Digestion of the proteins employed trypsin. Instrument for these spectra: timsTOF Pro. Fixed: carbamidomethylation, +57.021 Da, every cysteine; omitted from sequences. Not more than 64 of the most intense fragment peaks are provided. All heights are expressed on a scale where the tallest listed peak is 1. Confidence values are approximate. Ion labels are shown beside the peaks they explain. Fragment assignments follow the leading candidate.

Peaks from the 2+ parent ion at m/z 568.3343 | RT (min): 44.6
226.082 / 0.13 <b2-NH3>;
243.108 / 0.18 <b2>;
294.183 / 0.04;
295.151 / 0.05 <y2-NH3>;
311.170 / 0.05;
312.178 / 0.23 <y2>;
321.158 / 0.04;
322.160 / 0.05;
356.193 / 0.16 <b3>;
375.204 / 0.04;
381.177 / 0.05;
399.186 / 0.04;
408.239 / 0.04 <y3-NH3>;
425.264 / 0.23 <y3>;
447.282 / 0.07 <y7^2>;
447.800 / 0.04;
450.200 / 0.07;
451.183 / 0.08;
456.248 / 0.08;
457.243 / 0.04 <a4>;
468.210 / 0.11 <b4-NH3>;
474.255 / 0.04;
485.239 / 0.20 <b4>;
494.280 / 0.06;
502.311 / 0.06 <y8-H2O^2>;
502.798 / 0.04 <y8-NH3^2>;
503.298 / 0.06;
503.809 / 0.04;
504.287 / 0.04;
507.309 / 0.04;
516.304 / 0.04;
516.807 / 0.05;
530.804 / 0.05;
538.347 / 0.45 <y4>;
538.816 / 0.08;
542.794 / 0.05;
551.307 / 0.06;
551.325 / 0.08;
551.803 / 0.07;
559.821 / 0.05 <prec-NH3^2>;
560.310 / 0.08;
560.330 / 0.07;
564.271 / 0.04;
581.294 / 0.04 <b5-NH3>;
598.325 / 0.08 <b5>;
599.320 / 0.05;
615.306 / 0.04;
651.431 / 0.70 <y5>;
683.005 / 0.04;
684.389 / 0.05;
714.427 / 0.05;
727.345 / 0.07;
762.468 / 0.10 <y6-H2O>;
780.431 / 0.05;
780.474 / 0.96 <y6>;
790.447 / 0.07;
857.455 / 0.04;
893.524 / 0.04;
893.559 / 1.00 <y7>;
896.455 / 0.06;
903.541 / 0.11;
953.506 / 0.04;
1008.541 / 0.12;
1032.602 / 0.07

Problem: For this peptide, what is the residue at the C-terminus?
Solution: Arginine, written R.

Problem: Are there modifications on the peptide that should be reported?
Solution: No, nothing to report.

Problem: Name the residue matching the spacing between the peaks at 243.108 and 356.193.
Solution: The separation is 113.085, consistent with leucine or isoleucine (L/I) at residue mass 113.084.

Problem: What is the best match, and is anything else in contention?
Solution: NQLEILLHR - confident, 99%

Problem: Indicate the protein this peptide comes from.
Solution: BZIP domain-containing protein (VCS650_LOCUS14177, A0A814G2S3, Adineta steineri), residues 276 to 284 (not unique: other genes encoding it, 7).

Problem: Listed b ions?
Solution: b2, b3, b4 and b5.